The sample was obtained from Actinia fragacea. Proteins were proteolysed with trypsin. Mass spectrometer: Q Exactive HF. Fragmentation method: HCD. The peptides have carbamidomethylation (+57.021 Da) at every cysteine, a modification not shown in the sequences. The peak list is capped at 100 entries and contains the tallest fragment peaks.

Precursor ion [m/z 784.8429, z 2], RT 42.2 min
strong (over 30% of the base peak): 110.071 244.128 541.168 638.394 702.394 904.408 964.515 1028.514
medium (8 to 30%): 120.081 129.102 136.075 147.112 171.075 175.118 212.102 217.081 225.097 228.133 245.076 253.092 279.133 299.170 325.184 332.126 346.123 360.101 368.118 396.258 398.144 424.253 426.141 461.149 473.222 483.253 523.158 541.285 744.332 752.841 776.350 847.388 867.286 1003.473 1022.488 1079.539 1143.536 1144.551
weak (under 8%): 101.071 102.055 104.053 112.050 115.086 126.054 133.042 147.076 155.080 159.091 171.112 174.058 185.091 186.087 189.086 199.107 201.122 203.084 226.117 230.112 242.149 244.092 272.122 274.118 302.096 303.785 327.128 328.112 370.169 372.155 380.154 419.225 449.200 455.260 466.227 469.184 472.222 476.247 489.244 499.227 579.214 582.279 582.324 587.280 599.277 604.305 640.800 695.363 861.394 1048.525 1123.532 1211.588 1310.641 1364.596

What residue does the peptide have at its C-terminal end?
It is arginine (R).

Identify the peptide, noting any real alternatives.
1) (ac)-MDHDPNDPVAM(ox)LR - 99%

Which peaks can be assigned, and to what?
mz,ion
104.053,imm. M
110.071,imm. H
174.058,b1
175.118,y1
327.128,int(DPN)
368.118,b6-NH3(2+)
398.144,a3
426.141,b3
466.227,y8(2+)
489.244,y4-NH3
523.158,b4-H2O
541.168,b4
638.394,y6-CH4SO
640.800,y11(2+)
702.394,y6
752.841,precursor-CH4SO(2+)
867.286,b7
964.515,y9-CH4SO
1028.514,y9
1079.539,y10-CH4SO
1143.536,y10

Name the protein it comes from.
Myosin heavy chain, striated muscle-like isoform X1 (LOC116299520, A0A6P8IE54, Actinia tenebrosa), residues 1 to 13.

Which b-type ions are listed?
b1, b3, b4 and b7.

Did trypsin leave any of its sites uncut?
There are none.

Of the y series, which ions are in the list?
y1, y6, y8, y9, y10 and y11.